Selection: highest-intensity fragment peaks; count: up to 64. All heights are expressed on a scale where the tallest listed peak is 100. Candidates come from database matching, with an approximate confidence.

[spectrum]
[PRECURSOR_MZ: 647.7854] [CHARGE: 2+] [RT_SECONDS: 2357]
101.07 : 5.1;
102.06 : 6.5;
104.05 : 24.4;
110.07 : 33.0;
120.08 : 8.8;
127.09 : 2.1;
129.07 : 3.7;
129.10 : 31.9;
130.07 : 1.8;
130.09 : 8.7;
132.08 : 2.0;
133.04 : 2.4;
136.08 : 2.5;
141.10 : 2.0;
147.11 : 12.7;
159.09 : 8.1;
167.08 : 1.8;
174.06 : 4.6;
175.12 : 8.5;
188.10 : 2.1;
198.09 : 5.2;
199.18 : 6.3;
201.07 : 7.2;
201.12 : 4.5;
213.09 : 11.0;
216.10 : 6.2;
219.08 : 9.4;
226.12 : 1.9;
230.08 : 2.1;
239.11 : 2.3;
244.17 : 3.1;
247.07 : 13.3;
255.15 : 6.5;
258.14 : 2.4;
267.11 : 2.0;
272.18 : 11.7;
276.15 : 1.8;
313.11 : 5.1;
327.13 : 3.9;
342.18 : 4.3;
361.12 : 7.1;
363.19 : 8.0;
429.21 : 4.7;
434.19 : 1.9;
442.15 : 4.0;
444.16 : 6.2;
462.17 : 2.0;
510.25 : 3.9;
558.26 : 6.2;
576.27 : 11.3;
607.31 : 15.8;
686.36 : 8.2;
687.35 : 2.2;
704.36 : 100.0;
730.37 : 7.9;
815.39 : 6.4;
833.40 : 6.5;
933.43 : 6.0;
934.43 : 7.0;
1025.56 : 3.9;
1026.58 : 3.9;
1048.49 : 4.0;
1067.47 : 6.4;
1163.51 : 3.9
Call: MDNTEPPFSEK
Estimated probability: 99%
Mods: none
Mass error: +1.2 ppm
Bonds covered: 10 of 10
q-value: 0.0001
Neutral mass: 1293.556 Da
Order not shown by the fragments: none
Explained peaks:
imm E	102.06
imm M	104.05
imm F	120.08
y1-H2O	129.10
y1-NH3	130.09
y1	147.11
internal-NT-CO	188.10
internal-NT-H2O	198.09
internal-NT	216.10
a2	219.08
internal-DN	230.08
b2	247.07
y2-H2O	258.14
y2	276.15
internal-PPF	342.18
b3	361.12
y3	363.19
internal-PPFS	429.21
b4-H2O	444.16
b4	462.17
y4	510.25
internal-PPFSE	558.26
y5	607.31
y6-H2O	686.36
y6	704.36
y7-H2O	815.39
y7	833.40
y9	1048.49
y10	1163.51

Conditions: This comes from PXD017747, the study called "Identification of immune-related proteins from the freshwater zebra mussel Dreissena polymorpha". Organism(s): Dreissena polymorpha. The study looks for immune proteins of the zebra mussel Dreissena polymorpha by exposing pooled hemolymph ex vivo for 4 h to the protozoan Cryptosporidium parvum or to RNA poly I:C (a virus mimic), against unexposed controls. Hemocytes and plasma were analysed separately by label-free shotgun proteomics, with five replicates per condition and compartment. Digestion enzyme: trypsin. Instrument of acquisition: Q Exactive HF.